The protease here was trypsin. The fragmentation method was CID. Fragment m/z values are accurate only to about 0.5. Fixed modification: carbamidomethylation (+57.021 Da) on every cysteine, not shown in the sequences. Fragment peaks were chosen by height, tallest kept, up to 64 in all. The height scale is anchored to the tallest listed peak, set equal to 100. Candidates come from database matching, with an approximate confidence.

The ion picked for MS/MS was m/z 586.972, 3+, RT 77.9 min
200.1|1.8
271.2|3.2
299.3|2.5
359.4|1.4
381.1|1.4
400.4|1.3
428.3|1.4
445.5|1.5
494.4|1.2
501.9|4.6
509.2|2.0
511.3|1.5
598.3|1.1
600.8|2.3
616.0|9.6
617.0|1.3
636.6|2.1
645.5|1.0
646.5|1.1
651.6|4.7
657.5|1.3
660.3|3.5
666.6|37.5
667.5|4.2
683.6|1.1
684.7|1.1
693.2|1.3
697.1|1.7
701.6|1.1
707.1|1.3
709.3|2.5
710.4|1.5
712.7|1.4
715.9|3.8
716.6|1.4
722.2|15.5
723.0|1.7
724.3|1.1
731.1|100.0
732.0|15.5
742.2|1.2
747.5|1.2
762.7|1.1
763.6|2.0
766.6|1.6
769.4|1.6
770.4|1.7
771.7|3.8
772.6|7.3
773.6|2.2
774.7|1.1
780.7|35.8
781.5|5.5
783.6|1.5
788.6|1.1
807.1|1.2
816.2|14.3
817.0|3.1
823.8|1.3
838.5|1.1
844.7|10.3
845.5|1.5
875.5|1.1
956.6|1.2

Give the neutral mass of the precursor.
1757.894 Da, where the mass equals 3 times (m/z − 1.00728).

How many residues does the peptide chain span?
Its length is 16 residues.

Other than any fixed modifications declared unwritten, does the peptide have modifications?
None to report.

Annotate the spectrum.
mz,ion
501.9,y8++
616.0,y10++
666.6,y11++
731.1,y12++
780.7,y13++
816.2,y14++
844.7,y15++
299.3,b4
722.2,y12-H2O++

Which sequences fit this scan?
AGAVETVELESDNRIR
Estimated confidence: firm, 99%

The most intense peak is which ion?
What appears at m/z 731.1 is y12++, namely the last 12 residues (ETVELESDNRIR), charge 2+.